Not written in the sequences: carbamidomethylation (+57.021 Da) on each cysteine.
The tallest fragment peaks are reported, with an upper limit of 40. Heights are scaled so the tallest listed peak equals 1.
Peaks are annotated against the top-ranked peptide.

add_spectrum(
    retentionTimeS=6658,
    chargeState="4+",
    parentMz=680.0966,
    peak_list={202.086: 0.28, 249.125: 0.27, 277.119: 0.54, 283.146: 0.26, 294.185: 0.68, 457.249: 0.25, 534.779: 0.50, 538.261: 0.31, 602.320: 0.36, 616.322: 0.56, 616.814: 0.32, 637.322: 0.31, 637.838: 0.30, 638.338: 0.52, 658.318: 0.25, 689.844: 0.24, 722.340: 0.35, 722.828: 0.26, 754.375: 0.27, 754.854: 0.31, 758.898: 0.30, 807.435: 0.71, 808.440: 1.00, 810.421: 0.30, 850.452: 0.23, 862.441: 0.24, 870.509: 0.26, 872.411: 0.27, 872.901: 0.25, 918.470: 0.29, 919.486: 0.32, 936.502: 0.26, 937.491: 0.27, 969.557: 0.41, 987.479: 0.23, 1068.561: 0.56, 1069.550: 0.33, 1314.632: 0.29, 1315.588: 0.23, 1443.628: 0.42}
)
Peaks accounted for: y7 = 850.452, y11++ = 637.838, y13++ = 758.898, b12++ = 722.340
Rank 1: WKPMDVEDSLELLSSHYTNPTVR, probability 60%
Observed mass: 2716.357 Da

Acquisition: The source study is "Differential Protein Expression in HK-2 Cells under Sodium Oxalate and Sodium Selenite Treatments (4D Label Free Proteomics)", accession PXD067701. Origin (species): Homo sapiens. Sample conditions: strain: HK-2; material: cells. Digestion protease: trypsin. Mass spectrometer: Q Exactive. Fragmentation method: HCD.